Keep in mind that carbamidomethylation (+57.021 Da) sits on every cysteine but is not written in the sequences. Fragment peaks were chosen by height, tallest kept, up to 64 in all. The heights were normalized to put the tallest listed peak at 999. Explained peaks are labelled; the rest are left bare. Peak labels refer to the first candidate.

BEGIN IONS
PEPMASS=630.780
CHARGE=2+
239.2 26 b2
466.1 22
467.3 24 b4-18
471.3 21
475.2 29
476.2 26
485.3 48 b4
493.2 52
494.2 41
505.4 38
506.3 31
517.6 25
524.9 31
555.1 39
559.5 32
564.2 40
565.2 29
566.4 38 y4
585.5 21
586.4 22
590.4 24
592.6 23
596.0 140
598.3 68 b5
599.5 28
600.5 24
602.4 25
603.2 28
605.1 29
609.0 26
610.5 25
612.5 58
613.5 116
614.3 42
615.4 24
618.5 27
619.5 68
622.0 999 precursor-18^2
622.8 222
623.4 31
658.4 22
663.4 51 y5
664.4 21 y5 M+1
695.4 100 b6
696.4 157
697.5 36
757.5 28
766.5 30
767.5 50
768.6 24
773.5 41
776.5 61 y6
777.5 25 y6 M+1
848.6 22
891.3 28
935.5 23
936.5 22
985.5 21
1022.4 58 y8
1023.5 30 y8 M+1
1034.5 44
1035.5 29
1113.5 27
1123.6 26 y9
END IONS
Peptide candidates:
1. HTMDLPQMCK | very strong, 99%
Chemical formula: C51H85N15O16S3; Explained intensity: 43%; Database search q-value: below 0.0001; Neutral mass: 1259.545 Da; Stretches of unproven order: M3-D4, Q7-K10

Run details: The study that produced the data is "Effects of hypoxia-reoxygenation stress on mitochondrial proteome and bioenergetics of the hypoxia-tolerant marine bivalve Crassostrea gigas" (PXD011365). The sample is from Magallana gigas. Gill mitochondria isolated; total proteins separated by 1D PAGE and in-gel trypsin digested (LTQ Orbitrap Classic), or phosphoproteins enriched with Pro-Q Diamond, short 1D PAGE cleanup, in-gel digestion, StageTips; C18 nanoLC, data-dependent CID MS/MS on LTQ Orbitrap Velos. Sample conditions: material: gill mitochondria; extract: phosphoprotein-enriched mitochondrial proteins. Peptides were produced with trypsin as the protease. Expect fragment mass errors of up to 0.5 m/z.